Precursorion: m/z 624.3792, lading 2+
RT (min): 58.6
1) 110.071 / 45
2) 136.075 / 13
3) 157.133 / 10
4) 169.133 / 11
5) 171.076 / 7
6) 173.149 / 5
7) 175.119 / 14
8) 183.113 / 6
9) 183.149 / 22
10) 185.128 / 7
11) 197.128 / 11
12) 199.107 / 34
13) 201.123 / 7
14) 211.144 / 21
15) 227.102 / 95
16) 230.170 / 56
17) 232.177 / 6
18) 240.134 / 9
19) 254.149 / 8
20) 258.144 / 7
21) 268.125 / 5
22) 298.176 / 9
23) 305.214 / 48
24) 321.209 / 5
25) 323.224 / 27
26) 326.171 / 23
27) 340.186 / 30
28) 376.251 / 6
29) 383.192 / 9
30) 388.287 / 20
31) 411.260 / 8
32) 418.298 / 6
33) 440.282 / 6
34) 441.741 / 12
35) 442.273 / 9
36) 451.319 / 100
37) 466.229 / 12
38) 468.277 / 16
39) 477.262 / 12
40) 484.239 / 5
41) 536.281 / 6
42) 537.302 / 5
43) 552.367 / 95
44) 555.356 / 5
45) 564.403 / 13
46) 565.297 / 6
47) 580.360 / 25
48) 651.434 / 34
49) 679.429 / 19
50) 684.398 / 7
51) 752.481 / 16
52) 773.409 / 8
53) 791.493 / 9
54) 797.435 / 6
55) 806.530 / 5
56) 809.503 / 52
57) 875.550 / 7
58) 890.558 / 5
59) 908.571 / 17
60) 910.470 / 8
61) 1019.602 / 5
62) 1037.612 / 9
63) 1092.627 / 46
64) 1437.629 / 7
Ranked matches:
- IPEVGTVTK[TMTpro]: 0.99
Modified residues: a TMTpro tag on K9
Molecular formula: C50[13C]7H99N11[15N]2O17
Mass error: -1.5 ppm
Explained intensity: 44%
Protein: Leukocyte cell-derived chemotaxin 1 (Cnmd, Q9Z1F6)
Residues: 142-150
Organism: Mus musculus
Order taken from the database: I1-P2
Matched peaks:
451.319 → y(1) +K[TMTpro]
552.367 → y(2) +T
651.434 → y(3) +V
752.481 → y(4) +T
809.503 → y(5) +G
908.571 → y(6) +V
1037.612 → y(7) +E
211.144 → b(2) +IP
340.186 → b(3) +E
797.435 → b(8)
791.493 → y(5)-H2O
890.558 → y(6)-H2O
1019.602 → y(7)-H2O
183.149 → a(2)
240.134 → int(VGT-H2O)
258.144 → int(VGT)
326.171 → int(PEV)
383.192 → int(PEVG)
484.239 → int(PEVGT)
305.214 → whole tag

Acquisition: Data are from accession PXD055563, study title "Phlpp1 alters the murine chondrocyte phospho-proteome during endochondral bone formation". The analysed material came from Mus musculus. Digest: trypsin. What were the spectra measured on? Orbitrap Fusion Lumos.